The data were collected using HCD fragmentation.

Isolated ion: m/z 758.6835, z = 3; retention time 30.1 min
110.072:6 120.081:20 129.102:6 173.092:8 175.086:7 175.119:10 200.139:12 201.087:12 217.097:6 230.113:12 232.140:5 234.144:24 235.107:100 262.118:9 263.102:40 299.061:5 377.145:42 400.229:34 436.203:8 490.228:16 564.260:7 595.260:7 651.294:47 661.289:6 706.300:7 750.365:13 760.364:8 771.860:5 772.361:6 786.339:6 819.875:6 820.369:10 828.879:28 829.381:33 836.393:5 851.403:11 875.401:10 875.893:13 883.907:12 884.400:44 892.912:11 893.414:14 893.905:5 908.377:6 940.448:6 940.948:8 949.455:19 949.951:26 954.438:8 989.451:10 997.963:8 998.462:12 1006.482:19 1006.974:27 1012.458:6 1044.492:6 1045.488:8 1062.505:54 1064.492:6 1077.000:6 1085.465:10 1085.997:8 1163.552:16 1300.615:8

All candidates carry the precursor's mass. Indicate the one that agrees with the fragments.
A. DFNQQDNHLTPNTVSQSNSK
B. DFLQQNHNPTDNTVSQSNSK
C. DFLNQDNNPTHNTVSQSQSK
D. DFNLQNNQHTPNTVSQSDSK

The answer is D.

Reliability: 99%
Labelled peaks: y2 at 234.144, y3²⁺ at 175.086, y4 at 436.203, y5 at 564.260, y6 at 651.294, y7 at 750.365, y8 at 851.403, y10 at 1062.505, y11 at 1163.552, y12 at 1300.615, y14²⁺ at 771.860, y15²⁺ at 828.879, y16²⁺ at 892.912, y17²⁺ at 949.455, y18²⁺ at 1006.482, b2 at 263.102, b3 at 377.145, b4 at 490.228, y1-H2O at 129.102, y10-H2O at 1044.492, y10-NH3 at 1045.488, y15-H2O²⁺ at 819.875, y15-NH3²⁺ at 820.369, y16-H2O²⁺ at 883.907, y16-NH3²⁺ at 884.400, y17-H2O²⁺ at 940.448, y17-NH3²⁺ at 940.948, y18-NH3²⁺ at 997.963, b17-H2O²⁺ at 954.438, a2 at 235.107, int FN at 262.118, imm. H at 110.072, imm. F at 120.081, y14²⁺+i at 772.361, y15²⁺+i at 829.381, y16²⁺+i at 893.414, y17²⁺+i at 949.951, y18-NH3²⁺+i at 998.462